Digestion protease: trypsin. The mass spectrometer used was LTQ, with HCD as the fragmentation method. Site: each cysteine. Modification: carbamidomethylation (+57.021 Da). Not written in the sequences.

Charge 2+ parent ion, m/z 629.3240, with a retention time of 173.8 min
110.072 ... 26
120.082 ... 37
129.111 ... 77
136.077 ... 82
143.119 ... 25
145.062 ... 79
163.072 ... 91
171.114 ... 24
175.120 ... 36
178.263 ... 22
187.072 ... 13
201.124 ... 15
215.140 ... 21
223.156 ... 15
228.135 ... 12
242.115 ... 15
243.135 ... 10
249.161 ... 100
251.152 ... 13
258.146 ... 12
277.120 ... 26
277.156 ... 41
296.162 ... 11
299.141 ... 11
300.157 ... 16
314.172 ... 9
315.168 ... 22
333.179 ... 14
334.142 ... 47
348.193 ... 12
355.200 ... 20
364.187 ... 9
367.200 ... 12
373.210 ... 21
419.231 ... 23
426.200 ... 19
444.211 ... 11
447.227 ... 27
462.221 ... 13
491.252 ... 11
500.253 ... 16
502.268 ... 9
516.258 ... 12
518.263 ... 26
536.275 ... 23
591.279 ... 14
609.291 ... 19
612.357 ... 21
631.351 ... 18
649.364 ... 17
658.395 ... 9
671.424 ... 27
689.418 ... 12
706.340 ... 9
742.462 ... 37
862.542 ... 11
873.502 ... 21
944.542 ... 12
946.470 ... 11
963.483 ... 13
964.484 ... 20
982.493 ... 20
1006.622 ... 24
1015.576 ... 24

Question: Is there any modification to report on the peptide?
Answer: No modifications to list.

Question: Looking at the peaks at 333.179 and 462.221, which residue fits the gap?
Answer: The gap equals 129.042 and corresponds to glutamate (E), which has a residue mass of 129.043.

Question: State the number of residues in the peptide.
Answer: Length: 12 residues.

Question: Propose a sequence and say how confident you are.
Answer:
  YLSTALFEGLGS (prob. 0.99)

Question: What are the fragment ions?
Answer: {"163.072": "y2 +GS", "333.179": "y4 +GL", "462.221": "y5 +E", "609.291": "y6 +F", "277.156": "b2 +YL", "364.187": "b3 +S", "536.275": "b5 +TA", "649.364": "b6 +L", "982.493": "b9 +FEG", "145.062": "y2-H2O", "258.146": "y3-H2O", "315.168": "y4-H2O", "444.211": "y5-H2O", "591.279": "y6-H2O", "963.483": "y10-H2O", "447.227": "b4-H2O", "518.263": "b5-H2O", "631.351": "b6-H2O", "964.484": "b9-H2O", "249.161": "a2", "143.119": "int. GL-CO", "171.114": "int. GL", "187.072": "int. EG", "201.124": "int. LS", "228.135": "int. GLG", "277.120": "int. FE", "300.157": "int. EGL", "334.142": "int. FEG", "373.210": "int. LSTA", "120.082": "imm. F", "136.077": "imm. Y"}

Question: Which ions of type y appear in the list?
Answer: y2, y4, y5 and y6.

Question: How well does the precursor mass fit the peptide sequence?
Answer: Theory gives m/z 629.3217; the error is then +3.6 ppm.

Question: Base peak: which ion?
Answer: That peak, m/z 249.161, is a2: the first 2 residues (YL), charge 1+, minus CO.